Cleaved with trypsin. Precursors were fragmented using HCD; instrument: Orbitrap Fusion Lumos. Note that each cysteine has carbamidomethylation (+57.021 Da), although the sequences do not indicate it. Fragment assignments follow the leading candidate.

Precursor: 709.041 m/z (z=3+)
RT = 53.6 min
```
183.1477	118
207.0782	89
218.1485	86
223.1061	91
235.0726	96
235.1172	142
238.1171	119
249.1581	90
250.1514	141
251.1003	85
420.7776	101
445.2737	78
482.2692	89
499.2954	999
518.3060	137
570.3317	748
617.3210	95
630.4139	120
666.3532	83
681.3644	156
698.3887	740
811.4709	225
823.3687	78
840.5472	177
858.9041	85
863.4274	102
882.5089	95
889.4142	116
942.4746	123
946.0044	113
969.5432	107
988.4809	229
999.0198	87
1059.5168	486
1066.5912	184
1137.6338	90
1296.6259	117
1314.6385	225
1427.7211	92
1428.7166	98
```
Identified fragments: 499.2954 = y4+, 570.3317 = y5+, 698.3887 = y6+, 1059.5168 = b9+, 988.4809 = b8+, 1314.6385 = b12+, 811.4709 = y7+, 1066.5912 = y10+, 681.3644 = y6-NH3+, 235.1172 = int(PH), 250.1514 = y4++, 518.3060 = int(PHLVA), 1296.6259 = b12-H2O+, 889.4142 = b7+, 969.5432 = y9+, 1428.7166 = b13+ isotope, 882.5089 = y8+, 1427.7211 = b13+, 223.1061 = a2+, 1137.6338 = y11+, 482.2692 = y4-NH3+, 251.1003 = b2+
Likeliest peptide: YSYQPHLVAPSALQAPINR [50%]; alternatively YSYQPHLVAPSAIQAPINR [50%]
Observed mass: 2124.101 Da